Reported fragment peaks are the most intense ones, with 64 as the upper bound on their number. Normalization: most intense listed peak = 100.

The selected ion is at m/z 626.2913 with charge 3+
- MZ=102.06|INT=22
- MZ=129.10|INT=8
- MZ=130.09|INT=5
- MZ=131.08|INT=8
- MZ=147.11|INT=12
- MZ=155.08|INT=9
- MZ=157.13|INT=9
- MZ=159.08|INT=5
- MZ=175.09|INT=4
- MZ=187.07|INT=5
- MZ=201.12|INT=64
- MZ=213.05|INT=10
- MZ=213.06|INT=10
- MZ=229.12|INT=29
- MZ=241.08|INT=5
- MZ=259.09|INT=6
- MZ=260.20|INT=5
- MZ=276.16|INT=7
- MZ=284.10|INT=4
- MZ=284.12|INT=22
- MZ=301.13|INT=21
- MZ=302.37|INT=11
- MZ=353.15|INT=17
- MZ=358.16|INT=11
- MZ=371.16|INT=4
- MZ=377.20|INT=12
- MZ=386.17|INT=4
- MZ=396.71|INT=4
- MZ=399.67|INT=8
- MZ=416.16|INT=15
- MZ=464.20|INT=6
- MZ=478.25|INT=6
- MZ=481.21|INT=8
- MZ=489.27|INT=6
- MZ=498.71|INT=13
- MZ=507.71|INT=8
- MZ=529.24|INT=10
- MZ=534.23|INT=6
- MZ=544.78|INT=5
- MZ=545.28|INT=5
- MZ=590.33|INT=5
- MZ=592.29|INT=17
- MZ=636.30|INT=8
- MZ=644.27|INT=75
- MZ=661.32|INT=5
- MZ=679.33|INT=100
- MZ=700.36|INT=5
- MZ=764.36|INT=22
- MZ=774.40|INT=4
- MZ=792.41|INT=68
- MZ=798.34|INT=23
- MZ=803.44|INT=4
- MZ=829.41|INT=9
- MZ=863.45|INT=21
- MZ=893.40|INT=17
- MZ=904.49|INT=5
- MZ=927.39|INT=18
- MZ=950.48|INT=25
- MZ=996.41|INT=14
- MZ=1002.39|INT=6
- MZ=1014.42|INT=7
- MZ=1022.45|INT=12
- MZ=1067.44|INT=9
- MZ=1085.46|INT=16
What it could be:
  YHDIDPGESAISNTTEK 0.99
Elemental formula: C79H121N21O32; Calculated mass: 1875.8487 Da; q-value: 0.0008; Order not shown by the fragments: Y1-H2, P6-G7
Annotation:
147.11: y1
276.16: y2
377.20: y3
478.25: y4
592.29: y5
679.33: y6
792.41: y7
396.71: y7(2+)
863.45: y8
950.48: y9
301.13: b2
416.16: b3
529.24: b4
644.27: b5
798.34: b7
399.67: b7(2+)
927.39: b8
464.20: b8(2+)
1014.42: b9
507.71: b9(2+)
1085.46: b10
129.10: y1-H2O
130.09: y1-NH3
661.32: y6-H2O
774.40: y7-H2O
996.41: b9-H2O
498.71: b9-H2O(2+)
1067.44: b10-H2O
534.23: b10-H2O(2+)
131.08: internal-SA-CO
155.08: internal-PG
159.08: internal-SA
187.07: internal-GE
201.12: internal-IS
229.12: internal-DI
284.12: internal-PGE
371.16: internal-PGES
481.21: internal-HDID
102.06: Imm-E

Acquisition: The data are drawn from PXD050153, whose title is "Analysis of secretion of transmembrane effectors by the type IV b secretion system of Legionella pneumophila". Sample from Legionella pneumophila. Enzyme: trypsin. Spectra were acquired by HCD fragmentation; the instrument was Q Exactive.